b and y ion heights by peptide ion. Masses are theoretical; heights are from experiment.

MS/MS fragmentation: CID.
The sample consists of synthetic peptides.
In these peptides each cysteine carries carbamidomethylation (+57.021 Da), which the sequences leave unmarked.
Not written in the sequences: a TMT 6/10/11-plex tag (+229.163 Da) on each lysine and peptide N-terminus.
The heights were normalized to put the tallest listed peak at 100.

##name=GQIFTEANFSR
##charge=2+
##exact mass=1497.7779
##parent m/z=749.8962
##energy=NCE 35
m/z (Th)	INTENSITY [%]	ion
262.15	3	y2
287.19	15	b1
409.22	5	y3
415.25	58	b2
523.26	8	y4
528.33	45	b3
594.30	100	y5
675.40	51	b4
723.34	13	y6
776.45	22	b5
824.39	37	y7
905.49	81	b6
971.46	64	y8
976.53	32	b7
1084.54	35	y9
1090.57	33	b8
1212.60	11	y10
1237.64	11	b9
1324.67	15	b10

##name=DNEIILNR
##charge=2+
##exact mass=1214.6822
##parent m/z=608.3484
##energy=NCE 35
m/z (Th)	INTENSITY [%]	ion
175.12	8	y1
289.16	5	y2
345.20	48	b1
402.25	10	y3
459.24	14	b2
515.33	17	y4
588.28	69	b3
628.41	56	y5
701.37	89	b4
757.46	15	y6
814.45	100	b5
871.50	66	y7
927.53	50	b6
1041.58	53	b7

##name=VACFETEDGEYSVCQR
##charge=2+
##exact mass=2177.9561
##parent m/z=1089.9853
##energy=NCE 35
m/z (Th)	INTENSITY [%]	ion
329.24	5	b1
400.28	6	b2
463.21	3	y3
560.31	8	b3
562.28	3	y4
649.31	5	y5
707.37	6	b4
812.37	22	y6
836.42	19	b5
937.47	6	b6
941.41	3	y7
998.44	100	y8
1066.51	12	b7
1113.46	13	y9
1181.53	73	b8
1238.56	3	b9
1242.51	6	y10
1343.55	16	y11
1367.60	18	b10
1472.60	5	y12
1530.66	6	b11
1617.69	2	b12
1619.66	7	y13
1716.76	3	b13
1779.69	5	y14
1850.73	14	y15

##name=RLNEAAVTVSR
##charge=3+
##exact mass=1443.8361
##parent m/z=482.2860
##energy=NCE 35
m/z (Th)	INTENSITY [%]	ion
175.12	24	y1
193.64	6	b1²⁺
231.64	1	y4²⁺
250.18	3	b2²⁺
262.15	7	y2
281.17	2	y5²⁺
307.20	16	b3²⁺
316.69	2	y6²⁺
352.21	1	y7²⁺
361.22	19	y3
371.72	82	b4²⁺
386.27	4	b1
407.24	57	b5²⁺
416.73	3	y8²⁺
442.76	66	b6²⁺
462.27	90	y4
473.75	29	y9²⁺
492.30	43	b7²⁺
542.82	100	b8²⁺
561.34	58	y5
592.35	27	b9²⁺
632.37	57	y6
635.87	80	b10²⁺
703.41	42	y7
742.44	4	b4
813.48	5	b5
832.45	5	y8
884.52	8	b6
946.50	2	y9
983.58	3	b7
1059.58	2	y10
1084.63	1	b8

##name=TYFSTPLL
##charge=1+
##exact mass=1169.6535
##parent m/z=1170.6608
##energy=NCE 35
m/z (Th)	INTENSITY [%]	ion
494.28	12	b2
641.35	26	b3
728.38	38	b4
829.43	100	b5
840.45	2	y7
926.48	1	b6
1039.57	41	b7

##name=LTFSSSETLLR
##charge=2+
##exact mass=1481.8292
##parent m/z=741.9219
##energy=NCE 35
m/z (Th)	INTENSITY [%]	ion
288.20	4	y2
316.19	3	y5²⁺
343.25	47	b1
359.71	37	y6²⁺
401.29	4	y3
444.30	35	b2
502.33	44	y4
570.80	5	y10²⁺
591.37	26	b3
631.38	6	y5
678.40	26	b4
718.41	22	y6
765.43	17	b5
805.44	20	y7
852.47	16	b6
892.47	40	y8
981.51	49	b7
1039.54	50	y9
1082.56	31	b8
1140.59	100	y10
1195.64	29	b9
1308.72	44	b10

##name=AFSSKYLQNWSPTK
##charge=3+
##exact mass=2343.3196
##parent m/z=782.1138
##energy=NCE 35
m/z (Th)	INTENSITY [%]	ion
287.69	2	y3²⁺
301.21	10	b1
331.21	1	y4²⁺
376.28	29	y1
448.28	7	b2
477.32	5	y2
481.27	1	y6²⁺
490.30	12	b5²⁺
535.31	3	b3
571.83	25	b6²⁺
574.38	97	y3
601.84	1	y8²⁺
622.34	5	b4
628.38	53	b7²⁺
661.41	65	y4
683.37	4	y9²⁺
692.41	65	b8²⁺
749.43	100	b9²⁺
842.47	73	b10²⁺
847.49	18	y5
885.98	80	b11²⁺
905.52	2	y11²⁺
949.03	12	y12²⁺
961.53	22	y6
979.60	2	b5
1089.59	9	y7
1142.66	3	b6
1202.67	3	y8
1255.75	3	b7
1365.74	1	y9
1383.80	3	b8

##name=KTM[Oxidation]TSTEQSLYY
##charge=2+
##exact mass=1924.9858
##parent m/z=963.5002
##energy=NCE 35
m/z (Th)	INTENSITY [%]	ion
587.43	4	b1
627.34	7	b7²⁺
688.48	2	b2
691.37	17	b8²⁺
734.89	20	b9²⁺
791.43	43	b10²⁺
872.96	100	b11²⁺
1253.68	6	b7
1381.74	4	b8

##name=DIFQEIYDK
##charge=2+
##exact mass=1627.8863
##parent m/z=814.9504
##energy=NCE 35
m/z (Th)	INTENSITY [%]	ion
345.20	40	b1
376.28	100	y1
458.28	24	b2
491.30	15	y2
586.31	2	y7²⁺
605.35	20	b3
654.37	38	y3
733.41	31	b4
767.45	34	y4
862.45	57	b5
896.49	20	y5
975.53	42	b6
1024.55	17	y6
1138.60	21	b7
1171.62	31	y7
1253.63	86	b8
1284.70	14	y8

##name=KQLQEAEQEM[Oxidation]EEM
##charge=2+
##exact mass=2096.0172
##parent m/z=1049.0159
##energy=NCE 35
m/z (Th)	INTENSITY [%]	ion
578.86	7	b6²⁺
587.43	10	b1
643.38	17	b7²⁺
707.41	20	b8²⁺
715.49	7	b2
771.93	60	b9²⁺
828.57	10	b3
845.45	13	b10²⁺
909.97	57	b11²⁺
941.32	3	y7
956.63	20	b4
974.49	100	b12²⁺
1012.36	3	y8
1085.67	23	b5
1156.71	13	b6
1285.75	23	b7
1413.81	13	b8
1542.85	10	b9